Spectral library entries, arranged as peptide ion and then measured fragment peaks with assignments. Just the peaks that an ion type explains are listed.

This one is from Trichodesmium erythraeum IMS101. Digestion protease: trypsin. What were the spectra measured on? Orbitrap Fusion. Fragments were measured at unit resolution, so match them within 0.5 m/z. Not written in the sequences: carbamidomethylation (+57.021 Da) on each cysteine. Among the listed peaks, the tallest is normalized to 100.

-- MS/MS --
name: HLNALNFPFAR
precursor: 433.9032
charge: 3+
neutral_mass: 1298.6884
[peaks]
157.98 7 <y1-NH3+>
175.02 31 <y1+>
223.13 19 <a2+>
228.07 3 <y2-H2O+>
229.08 8 <y2-NH3+>
246.10 19 <y2+>
251.07 26 <b2+>
347.13 29 <b3-H2O+>
365.08 23 <b3+>
366.11 6 <b3+ iso1>
393.15 46 <y3+>
394.17 11 <y3+ iso1>
408.17 10 <a4+>
419.17 3 <b4-NH3+>
436.15 80 <b4+>
473.16 14 <y4-NH3+>
474.26 5 <y4-NH3+ iso1>
490.15 100 <y4+>
549.22 23 <b5+>
637.26 10 <y5+>
638.28 5 <y5+ iso1>
663.27 17 <b6+>
664.28 7 <b6+ iso1>
751.26 16 <y6+>
Reliability: 0.99

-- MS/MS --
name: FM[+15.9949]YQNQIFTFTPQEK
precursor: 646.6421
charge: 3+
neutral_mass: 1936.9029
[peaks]
129.00 10 <y1-H2O+>
136.01 22 <imm. Y>
147.04 10 <y1+>
276.12 13 <y2+>
295.07 19 <b2+>
458.04 21 <b3+>
459.05 8 <b3+ iso1>
483.12 8 <y4-H2O+>
501.18 100 <y4+>
584.18 8 <y5-H2O+>
585.14 8 <y5-NH3+>
586.10 21 <b4+>
587.20 9 <b4+ iso1>
602.17 33 <y5+>
683.11 8 <b5-NH3+>
700.18 12 <b5+>
749.30 26 <y6+>
811.20 14 <b6-NH3+>
828.22 16 <b6+>
829.22 9 <b6+ iso1>
850.37 28 <y7+>
851.22 14 <y7+ iso1>
979.39 8 <y8-H2O+>
997.34 38 <y8+>
998.38 15 <y8+ iso1>
Reliability: 0.99

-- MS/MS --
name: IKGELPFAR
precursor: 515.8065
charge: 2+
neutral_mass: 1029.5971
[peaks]
175.13 10 <y1+>
225.07 4 <b2-NH3+>
229.10 4 <y2-NH3+>
299.13 4 <b3+>
376.15 10 <y3-NH3+>
428.16 6 <b4+>
459.19 19 <y8++>
473.19 8 <y4-NH3+>
490.17 15 <y4+>
603.29 22 <y5+>
604.23 7 <y5+ iso1>
732.33 14 <y6+>
733.30 8 <y6+ iso1>
789.33 100 <y7+>
790.30 51 <y7+ iso1>
917.42 6 <y8+>
Reliability: 0.99

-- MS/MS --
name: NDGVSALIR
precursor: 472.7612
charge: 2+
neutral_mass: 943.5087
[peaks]
157.05 4 <y1-H2O+>
175.07 17 <y1+>
202.06 9 <a2+>
213.06 7 <b2-NH3+>
230.03 40 <b2+>
270.02 8 <b3-NH3+>
271.11 9 <y2-NH3+ or y5-H2O++>
287.02 16 <b3+>
288.10 10 <y2+>
384.22 5 <y3-NH3+>
401.19 12 <y3+>
402.21 3 <y3+ iso1>
541.28 2 <y5-H2O+>
542.23 3 <y5-NH3+>
559.27 100 <y5+>
560.26 35 <y5+ iso1>
658.33 14 <y6+>
659.35 6 <y6+ iso1>
698.33 2 <y7-NH3+>
715.35 56 <y7+>
716.33 24 <y7+ iso1>
812.28 2 <y8-H2O+>
830.37 11 <y8+>
Reliability: 0.99

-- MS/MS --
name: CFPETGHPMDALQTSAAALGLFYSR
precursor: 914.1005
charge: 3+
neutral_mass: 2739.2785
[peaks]
175.04 19 <y1+>
280.07 100 <a2+>
308.02 19 <b2+>
425.13 19 <y3+>
572.13 32 <y4+>
685.38 17 <y5+>
742.27 91 <y6+>
743.25 53 <y6+ iso1>
793.24 15 <b14++>
829.22 20 <b7+>
830.25 14 <b7+ iso1>
855.34 52 <y7+>
856.33 34 <y7+ iso1>
926.43 49 <y8+>
927.44 36 <y8+ iso1>
997.45 64 <y9+>
998.44 24 <y9+ iso1>
1068.50 30 <y10+>
1069.48 19 <y10+ iso1>
1155.46 20 <y11+>
1256.60 22 <y12+>
Reliability: 0.99

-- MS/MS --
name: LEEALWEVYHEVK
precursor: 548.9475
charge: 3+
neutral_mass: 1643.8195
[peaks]
147.04 22 <y1+>
159.00 77 <imm. W>
215.16 100 <a2+>
243.06 45 <b2+>
246.13 15 <y2+>
357.12 18 <y3-H2O+>
375.11 17 <y3+>
443.09 16 <b4+>
512.17 45 <y4+>
513.20 12 <y4+ iso1>
528.19 10 <a5+>
545.19 21 <y8++>
658.20 28 <y5-NH3+>
675.24 51 <y5+>
676.25 14 <y5+ iso1>
757.27 15 <y6-NH3+ or y12-H2O++>
774.28 60 <y6+>
775.34 27 <y6+ iso1>
903.39 93 <y7+>
904.34 36 <y7+ iso1>
1089.41 66 <y8+>
1090.45 50 <y8+ iso1>
Reliability: 0.99